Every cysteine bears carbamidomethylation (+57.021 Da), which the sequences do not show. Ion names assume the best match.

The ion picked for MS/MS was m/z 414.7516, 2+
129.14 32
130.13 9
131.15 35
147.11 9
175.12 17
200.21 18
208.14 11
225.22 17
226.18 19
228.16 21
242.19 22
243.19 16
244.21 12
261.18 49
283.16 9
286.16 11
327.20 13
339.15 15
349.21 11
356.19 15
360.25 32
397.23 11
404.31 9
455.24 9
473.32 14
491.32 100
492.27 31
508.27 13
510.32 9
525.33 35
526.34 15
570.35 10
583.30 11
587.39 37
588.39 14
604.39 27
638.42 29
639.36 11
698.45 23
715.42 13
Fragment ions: y(1) +K = 147.11 | y(2) +N = 261.18 | y(3) +V = 360.25 | y(4) +I = 473.32 | y(5) +N = 587.39 | y(6) +Q = 715.42 | b(2) +LQ = 242.19 | b(3) +N = 356.19 | y(1)-18 = 129.14 | y(5)-17 = 570.35 | y(6)-17 = 698.45 | b(2)-17 = 225.22 | b(3)-17 = 339.15 | y(5) iso1 = 588.39
ID: LQNIVNK
ID confidence: 0.99
Mods: none | Elemental formula: C36H65N11O11 | Matched intensity: 37% | Observed mass: 827.489 Da

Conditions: Sample origin: Nitrosopumilus maritimus SCM1. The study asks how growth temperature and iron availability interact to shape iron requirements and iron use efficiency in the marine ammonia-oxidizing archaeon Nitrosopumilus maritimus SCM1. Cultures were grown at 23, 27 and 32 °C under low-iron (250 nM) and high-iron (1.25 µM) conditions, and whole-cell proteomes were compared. Sample conditions: strain: SCM1; material: whole cells; medium: trace metal clean medium with 1 mM ammonia. The enzyme used for digestion was trypsin. Analysis was carried out on Orbitrap Fusion. MS2 resolution: low (0.5 m/z tolerance).